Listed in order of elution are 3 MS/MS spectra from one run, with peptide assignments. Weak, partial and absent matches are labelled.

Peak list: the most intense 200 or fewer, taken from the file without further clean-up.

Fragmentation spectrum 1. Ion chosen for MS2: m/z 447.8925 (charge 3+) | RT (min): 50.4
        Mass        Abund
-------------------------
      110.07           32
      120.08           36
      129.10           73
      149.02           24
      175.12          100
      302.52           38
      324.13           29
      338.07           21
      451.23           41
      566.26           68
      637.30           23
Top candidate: EGHPAVLADFER as its M+1 isotope [probable]
Calculated monoisotopic mass: 1339.6521 Da
Ion assignments: 175.12 y1, 451.23 y3, 566.26 y4, 637.30 y5, 324.13 b3, 110.07 Imm-H, 120.08 Imm-F

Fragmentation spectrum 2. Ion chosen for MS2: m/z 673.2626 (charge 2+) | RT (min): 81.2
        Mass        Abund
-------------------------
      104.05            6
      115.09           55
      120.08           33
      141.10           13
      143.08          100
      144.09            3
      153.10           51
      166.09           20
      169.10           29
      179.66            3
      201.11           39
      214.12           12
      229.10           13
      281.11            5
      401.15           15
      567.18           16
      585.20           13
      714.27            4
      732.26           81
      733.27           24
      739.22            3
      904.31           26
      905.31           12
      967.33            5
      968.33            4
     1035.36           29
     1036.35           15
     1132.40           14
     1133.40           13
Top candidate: AAAPMGDPSGGMDF and a sodium ion in place of a proton (+21.982 Da), position not fixed by the fragments [uncertain]
Ion assignments: 166.09 y1, 732.26 y7, 904.31 y9, 1035.36 y10, 1132.40 y11, 143.08 b2, 214.12 b3, 115.09 a2, 141.10 internal-AP-CO, 169.10 internal-AP, 201.11 internal-PM-CO, 229.10 internal-PM, 401.15 internal-PMGD, 567.18 internal-PSGGMD(na), 104.05 Imm-M, 120.08 Imm-F, 144.09 b2 iso1, 733.27 y7 iso1, 905.31 y9 iso1, 1133.40 y11 iso1

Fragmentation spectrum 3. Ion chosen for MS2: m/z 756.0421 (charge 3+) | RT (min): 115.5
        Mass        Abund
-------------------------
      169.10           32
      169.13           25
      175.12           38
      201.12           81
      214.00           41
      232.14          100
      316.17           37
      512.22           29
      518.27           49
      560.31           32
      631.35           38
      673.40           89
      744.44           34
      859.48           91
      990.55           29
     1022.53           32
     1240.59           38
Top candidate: APFVPPGEMVSMYDLLQTNR as its M+1 isotope [probable]
Calculated monoisotopic mass: 2264.0970 Da
Ion assignments: 175.12 y1, 518.27 y4, 631.35 y5, 744.44 y6, 1022.53 y8, 1240.59 y10, 169.10 b2, 316.17 b3, 512.22 internal-PPGEM

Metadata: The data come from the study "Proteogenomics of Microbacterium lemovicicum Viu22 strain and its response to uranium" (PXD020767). The sample analysed here came from Microbacterium sp. LEw-1055. Experimental condition: strain: Viu22. enzyme=trypsin. Tandem mass spectra were obtained on Q Exactive HF.